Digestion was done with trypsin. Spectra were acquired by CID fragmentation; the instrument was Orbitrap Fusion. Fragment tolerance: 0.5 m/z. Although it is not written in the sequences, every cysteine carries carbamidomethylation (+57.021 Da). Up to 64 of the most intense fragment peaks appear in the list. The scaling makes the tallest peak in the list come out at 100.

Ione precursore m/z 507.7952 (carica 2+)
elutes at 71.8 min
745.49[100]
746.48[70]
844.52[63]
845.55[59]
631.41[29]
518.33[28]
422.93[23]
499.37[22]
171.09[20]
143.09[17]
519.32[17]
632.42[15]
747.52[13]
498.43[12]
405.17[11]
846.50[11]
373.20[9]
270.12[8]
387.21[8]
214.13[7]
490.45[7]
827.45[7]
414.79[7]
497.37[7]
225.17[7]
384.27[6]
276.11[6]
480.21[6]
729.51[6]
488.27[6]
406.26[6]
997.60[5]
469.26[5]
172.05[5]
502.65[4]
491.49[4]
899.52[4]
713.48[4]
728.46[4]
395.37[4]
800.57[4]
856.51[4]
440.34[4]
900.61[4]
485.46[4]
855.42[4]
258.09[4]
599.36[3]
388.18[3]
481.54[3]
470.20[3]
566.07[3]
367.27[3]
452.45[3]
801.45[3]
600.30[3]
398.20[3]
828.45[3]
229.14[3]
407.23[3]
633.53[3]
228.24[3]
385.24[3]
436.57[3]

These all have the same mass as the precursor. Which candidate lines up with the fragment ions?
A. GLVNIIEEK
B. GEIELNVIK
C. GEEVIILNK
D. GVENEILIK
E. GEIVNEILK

Option: A; peptide: GLVNIIEEK. Matched fragment ions of the b and y series: 12 for A, 2 for B, 3 for C, 2 for D and 4 for E.

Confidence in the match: 99%
Peak assignments: 276.11 is y2 | 405.17 is y3 | 518.33 is y4 | 631.41 is y5 | 745.49 is y6 | 373.20 is y6^2 | 844.52 is y7 | 422.93 is y7^2 | 171.09 is b2 | 270.12 is b3 | 384.27 is b4 | 497.37 is b5 | 258.09 is y2-H2O | 387.21 is y3-H2O | 728.46 is y6-NH3 | 827.45 is y7-NH3 | 367.27 is b4-NH3 | 143.09 is a2 | 632.42 is y5 iso1 | 828.45 is y7-NH3 iso1